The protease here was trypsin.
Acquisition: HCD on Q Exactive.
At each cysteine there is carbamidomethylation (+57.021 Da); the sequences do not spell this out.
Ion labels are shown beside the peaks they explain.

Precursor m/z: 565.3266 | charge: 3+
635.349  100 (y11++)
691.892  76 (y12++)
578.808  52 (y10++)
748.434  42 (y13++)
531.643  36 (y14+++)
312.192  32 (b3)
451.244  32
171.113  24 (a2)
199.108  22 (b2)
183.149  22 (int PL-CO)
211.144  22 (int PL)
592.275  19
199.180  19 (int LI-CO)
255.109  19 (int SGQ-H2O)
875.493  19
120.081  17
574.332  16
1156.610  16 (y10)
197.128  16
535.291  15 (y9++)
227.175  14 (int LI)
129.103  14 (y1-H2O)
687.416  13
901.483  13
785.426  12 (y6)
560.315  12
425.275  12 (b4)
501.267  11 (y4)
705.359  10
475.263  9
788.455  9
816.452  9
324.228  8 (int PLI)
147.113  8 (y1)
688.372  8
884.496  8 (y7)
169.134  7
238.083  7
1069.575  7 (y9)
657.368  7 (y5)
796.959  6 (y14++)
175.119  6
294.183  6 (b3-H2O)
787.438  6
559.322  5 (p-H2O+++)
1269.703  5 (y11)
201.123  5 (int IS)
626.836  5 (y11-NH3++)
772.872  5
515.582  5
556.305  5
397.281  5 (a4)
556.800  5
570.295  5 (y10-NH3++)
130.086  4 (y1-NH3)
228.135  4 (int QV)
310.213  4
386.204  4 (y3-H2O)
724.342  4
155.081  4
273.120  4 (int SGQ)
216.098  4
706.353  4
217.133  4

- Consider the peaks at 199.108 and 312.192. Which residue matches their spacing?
  Here the gap is 113.084, a match for leucine or isoleucine (L/I) with its residue mass of 113.084.

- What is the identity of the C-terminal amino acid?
  Residue: lysine (K).

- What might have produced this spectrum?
  1) TPLIISGQVQRPQEK, probability 99%